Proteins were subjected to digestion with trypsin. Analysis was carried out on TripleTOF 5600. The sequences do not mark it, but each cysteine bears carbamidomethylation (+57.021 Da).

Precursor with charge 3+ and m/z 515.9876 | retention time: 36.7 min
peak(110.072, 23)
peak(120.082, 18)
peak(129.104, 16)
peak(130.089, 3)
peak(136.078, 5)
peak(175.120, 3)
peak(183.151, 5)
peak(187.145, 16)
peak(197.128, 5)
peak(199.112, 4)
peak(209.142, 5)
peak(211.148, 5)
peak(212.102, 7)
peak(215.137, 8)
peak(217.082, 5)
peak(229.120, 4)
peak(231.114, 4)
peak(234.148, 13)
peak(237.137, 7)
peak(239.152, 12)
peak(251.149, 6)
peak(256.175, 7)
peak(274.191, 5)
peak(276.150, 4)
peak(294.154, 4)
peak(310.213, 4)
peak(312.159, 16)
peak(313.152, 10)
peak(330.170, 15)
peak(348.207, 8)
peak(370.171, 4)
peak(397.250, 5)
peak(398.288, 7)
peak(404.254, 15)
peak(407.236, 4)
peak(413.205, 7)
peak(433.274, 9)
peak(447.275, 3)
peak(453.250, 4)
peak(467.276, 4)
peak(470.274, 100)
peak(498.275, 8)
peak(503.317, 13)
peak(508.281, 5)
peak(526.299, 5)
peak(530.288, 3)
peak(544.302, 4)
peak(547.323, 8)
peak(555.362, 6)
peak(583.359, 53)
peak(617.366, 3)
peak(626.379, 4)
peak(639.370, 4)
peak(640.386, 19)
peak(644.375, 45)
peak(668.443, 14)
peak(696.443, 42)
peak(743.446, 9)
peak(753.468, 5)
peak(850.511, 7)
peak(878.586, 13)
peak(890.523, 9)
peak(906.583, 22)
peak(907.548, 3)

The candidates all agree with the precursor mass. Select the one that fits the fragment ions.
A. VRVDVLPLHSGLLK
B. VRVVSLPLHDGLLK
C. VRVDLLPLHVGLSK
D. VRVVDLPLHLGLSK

Final answer: C, VRVDLLPLHVGLSK. The b and y ions that match come to 3 for A, 3 for B, 12 for C and 3 for D.

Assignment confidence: firm
Explained peaks:
imm. H 110.072
y(1)-H2O 129.104
internal HV-CO 209.142
internal DL 229.120
y(2) 234.148
internal HV 237.137
b(2)-NH3 239.152
internal LH 251.149
b(2) 256.175
internal PLH 348.207
b(7) 2+ 397.250
y(4) 404.254
internal PLHV 447.275
b(4)-NH3 453.250
b(4) 470.274
y(5) 503.317
a(5) 555.362
b(5) 583.359
y(6) 640.386
a(6) 668.443
b(6) 696.443
y(7) 753.468
y(8) 850.511
a(8) 878.586
b(8) 906.583